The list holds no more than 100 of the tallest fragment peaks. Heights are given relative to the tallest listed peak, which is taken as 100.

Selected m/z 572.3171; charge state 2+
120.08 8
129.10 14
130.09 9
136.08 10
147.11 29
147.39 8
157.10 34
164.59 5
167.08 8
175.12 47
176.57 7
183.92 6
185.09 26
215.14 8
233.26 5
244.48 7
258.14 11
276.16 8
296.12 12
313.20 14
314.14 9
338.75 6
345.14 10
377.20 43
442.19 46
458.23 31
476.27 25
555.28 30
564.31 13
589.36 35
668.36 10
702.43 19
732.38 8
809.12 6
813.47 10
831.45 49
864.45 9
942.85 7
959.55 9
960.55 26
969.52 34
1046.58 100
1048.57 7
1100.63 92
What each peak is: {"y1 +K": 147.11, "y2 +E": 276.16, "y3 +T": 377.20, "y4 +V": 476.27, "y5 +I": 589.36, "y6 +I": 702.43, "y8 +EQ": 959.55, "y9 +S": 1046.58, "b2 +PS": 185.09, "b3 +E": 314.14, "b4 +Q": 442.19, "b5 +I": 555.28, "b6 +I": 668.36, "y1-18": 129.10, "y1-17": 130.09, "y2-18": 258.14, "y7-17": 813.47, "b2-18": 167.08, "b3-18": 296.12, "a2": 157.10, "internal-SEQ": 345.14}
Ranked matches: {"PSEQIIVTEK": "near certain, 99%"}
PTMs: none
Error: +1.2 ppm
Cleavages seen: 9 of 9
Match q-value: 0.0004
Peptide ends: one end was not made by the enzyme
Residues whose order the peaks leave open: none

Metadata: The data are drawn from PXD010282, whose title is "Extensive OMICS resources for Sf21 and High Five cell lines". The study's record names Spodoptera frugiperda and Trichoplusia ni. Conditions of this sample: strain: High Five; material: cells; extract: tryptic peptides, high pH reversed-phase prefractionated; method: MaxQuant Andromeda peak list, HCD FTMS. The peptides result from digestion with trypsin. Where isotope peaks gave a fragment's charge, it was converted to its singly charged m/z.